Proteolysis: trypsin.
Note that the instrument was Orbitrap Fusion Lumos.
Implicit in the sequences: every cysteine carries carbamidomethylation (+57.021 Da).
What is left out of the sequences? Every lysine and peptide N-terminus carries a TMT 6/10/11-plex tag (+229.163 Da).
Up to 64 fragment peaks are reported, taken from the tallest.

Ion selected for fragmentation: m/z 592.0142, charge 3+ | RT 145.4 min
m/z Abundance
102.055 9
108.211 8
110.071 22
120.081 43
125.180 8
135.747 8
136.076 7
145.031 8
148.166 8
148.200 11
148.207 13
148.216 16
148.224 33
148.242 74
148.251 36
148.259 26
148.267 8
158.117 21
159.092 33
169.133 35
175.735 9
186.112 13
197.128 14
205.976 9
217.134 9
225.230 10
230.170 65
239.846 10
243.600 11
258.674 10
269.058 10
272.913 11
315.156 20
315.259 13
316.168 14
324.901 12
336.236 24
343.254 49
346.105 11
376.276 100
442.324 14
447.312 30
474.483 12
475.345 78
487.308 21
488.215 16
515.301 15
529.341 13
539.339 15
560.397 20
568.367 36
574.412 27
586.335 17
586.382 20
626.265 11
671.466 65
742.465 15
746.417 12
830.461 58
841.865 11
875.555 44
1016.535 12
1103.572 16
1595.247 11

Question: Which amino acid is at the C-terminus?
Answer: Lysine (K).

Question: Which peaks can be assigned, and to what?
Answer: 376.28 -> y1 | 475.35 -> y2 | 574.41 -> y3 | 671.47 -> y4 | 336.24 -> y4^2 | 343.25 -> b1 | 568.37 -> b4 | 830.46 -> b6 | 1016.54 -> b7 | 1103.57 -> b8 | 315.26 -> a1 | 586.34 -> precursor-NH3^3 | 488.22 -> internal-PGAFD | 120.08 -> Imm-F | 159.09 -> Imm-W | 230.17 -> intact tag

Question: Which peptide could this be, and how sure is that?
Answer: IPGAFDWSPVVK
Match confidence: very strong

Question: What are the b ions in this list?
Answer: b1, b4, b6, b7 and b8.

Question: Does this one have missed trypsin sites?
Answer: No missed sites.